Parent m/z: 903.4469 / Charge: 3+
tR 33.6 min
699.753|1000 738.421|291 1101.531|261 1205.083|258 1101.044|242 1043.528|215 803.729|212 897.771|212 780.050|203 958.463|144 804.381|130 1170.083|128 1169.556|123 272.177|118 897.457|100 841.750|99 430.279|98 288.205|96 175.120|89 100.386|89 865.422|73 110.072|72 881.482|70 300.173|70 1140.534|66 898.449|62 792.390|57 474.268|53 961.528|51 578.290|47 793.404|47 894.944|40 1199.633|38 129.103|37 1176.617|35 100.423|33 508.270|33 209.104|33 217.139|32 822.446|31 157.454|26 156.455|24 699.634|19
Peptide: WLAHDGLWFQAVEREHGMDAAIR - strong, 90%
Modifications: none; Elemental formula: C122H178N36O33S; Theoretical neutral mass: 2707.3078 Da; Precursor mass error: +4.1 ppm; Explained intensity: 48%; Cleavages seen: 10 of 22; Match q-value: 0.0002; Protein: Cytosolic protein (GFC01_06780, A0A6N7IPJ2); Protein positions: 24-46; Measured neutral mass: 2707.319 Da
Annotation: 110.072: immonium H; 175.120: y1; 272.177: a2; 288.205: y2; 300.173: b2; 430.279: y4; 508.270: b4; 578.290: y10 2+; 780.050: y20 3+; 793.404: b7; 803.729: y21 3+; 865.422: y15 2+; 897.457: prec-H2O 3+; 897.771: prec-NH3 3+; 958.463: y16 2+; 1043.528: y18 2+; 1101.044: y19 2+; 1169.556: y20 2+; 1205.083: y21 2+

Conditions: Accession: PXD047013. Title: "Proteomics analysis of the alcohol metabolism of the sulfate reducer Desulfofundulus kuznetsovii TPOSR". Organism: Desulfofundulus sp. TPOSR. Cleavage enzyme: trypsin. Precursors were fragmented using HCD; instrument: Orbitrap Exploris 480.